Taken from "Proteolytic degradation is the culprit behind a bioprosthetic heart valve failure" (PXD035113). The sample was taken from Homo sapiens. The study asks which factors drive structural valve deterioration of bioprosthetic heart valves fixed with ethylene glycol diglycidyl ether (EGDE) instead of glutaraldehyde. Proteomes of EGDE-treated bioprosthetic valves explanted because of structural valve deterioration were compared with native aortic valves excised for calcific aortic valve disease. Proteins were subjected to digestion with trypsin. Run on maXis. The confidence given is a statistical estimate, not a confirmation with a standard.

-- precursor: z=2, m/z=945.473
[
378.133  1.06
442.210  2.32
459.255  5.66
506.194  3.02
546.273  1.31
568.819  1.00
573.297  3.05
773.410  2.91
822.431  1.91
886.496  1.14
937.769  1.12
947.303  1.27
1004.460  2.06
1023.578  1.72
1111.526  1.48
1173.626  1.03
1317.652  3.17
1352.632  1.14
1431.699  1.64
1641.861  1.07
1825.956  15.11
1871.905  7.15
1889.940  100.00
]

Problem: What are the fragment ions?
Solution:
| m/z | ion |
|---|---|
| 459.255 | y4 |
| 573.297 | y5 |
| 773.410 | y7 |
| 886.496 | y8 |
| 1023.578 | y9 |
| 568.819 | y10^2 |
| 1641.861 | y14 |
| 378.133 | b3 |
| 506.194 | b4 |
| 1004.460 | b8 |
| 1317.652 | b11 |
| 1431.699 | b12 |
| 1889.940 | p |

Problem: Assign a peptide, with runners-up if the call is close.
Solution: TM(ox)EQFTIHLTVNPQSK (confident, 99%)